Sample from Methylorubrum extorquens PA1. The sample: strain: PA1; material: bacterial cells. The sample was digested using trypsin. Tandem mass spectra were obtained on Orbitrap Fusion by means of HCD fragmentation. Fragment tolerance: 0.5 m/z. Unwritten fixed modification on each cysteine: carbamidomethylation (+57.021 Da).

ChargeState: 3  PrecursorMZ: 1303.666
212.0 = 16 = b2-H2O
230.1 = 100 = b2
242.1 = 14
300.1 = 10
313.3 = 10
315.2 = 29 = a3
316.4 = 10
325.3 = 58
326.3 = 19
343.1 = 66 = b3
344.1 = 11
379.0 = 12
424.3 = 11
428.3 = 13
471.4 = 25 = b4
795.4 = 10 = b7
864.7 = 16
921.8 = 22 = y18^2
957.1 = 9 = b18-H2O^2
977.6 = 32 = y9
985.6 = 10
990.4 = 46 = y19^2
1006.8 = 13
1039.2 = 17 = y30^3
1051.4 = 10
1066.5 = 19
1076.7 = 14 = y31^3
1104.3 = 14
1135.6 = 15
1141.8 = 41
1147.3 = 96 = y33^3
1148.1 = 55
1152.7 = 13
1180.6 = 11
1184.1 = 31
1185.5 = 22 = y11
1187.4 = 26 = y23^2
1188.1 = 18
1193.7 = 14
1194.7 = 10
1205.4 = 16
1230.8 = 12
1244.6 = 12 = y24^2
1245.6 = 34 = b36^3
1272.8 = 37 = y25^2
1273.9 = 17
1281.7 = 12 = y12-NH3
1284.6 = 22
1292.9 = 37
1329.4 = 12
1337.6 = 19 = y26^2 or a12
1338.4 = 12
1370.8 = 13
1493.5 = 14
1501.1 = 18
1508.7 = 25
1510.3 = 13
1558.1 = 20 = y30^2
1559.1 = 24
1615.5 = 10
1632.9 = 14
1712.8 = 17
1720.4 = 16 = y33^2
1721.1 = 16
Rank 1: [+43.0058]-DALQPNLVQTLEGNPALIHGGPFANIAHGCNSVIATR
Posterior probability: 0.35
Alternatives: other (0.65)
Neutral mass: 3907.976 Da